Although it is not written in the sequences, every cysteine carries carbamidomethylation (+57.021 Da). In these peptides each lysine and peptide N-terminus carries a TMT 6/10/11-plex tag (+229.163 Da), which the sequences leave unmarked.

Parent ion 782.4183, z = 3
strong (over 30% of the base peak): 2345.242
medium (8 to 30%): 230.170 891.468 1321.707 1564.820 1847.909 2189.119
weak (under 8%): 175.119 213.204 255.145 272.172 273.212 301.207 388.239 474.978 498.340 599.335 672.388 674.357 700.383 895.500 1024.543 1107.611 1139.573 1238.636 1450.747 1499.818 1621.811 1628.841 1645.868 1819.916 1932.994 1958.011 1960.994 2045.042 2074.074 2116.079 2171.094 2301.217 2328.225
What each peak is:
ion	m/z
y1 +R	175.119
y2 +P	272.172
y4 +LL	498.340
y8	895.500
y9 +E	1024.543
y10 +D	1139.573
y11 +V	1238.636
y15	1645.868
y18 +PNT	1958.011
y19 +S	2045.042
b1 +A	301.207
b2 +S	388.239
b4 +PN	599.335
b5 +T	700.383
b9	1107.611
b11 +VD	1321.707
b12 +E	1450.747
b14 +NG	1621.811
b16 +PE	1847.909
b17 +L	1960.994
b18 +L	2074.074
y2-NH3	255.145
y15-NH3	1628.841
a1	273.212
a5	672.388
a16	1819.916
a17	1932.994
p	2345.242
intact tag	230.170
Peptide call: ASPNTPPGRVDENGPELLPR
Confidence: 99%
Alternative assignments: n/a
Mods: only the fixed ones; Formula: C98[13C]4H166N29[15N]O33; Bonds covered: 13 of 19; Species: Homo sapiens; Precursor neutral mass: 2344.233 Da

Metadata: The biological source of the sample is Homo sapiens. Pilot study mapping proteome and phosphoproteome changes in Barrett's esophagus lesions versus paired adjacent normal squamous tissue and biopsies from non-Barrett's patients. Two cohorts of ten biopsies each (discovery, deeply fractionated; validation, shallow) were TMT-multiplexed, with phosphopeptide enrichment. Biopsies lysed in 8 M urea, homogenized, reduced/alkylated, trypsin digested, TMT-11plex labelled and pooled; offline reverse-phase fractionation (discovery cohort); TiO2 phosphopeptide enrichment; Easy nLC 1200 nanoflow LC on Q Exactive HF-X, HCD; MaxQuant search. Conditions of this sample: material: esophageal biopsy; multiplexed: Barrett's esophagus, paired adjacent normal and non-Barrett's control biopsies. The proteins underwent trypsin digestion. The peptides were measured on Q Exactive HF-X. Note that fragments of known charge are reported as if singly charged.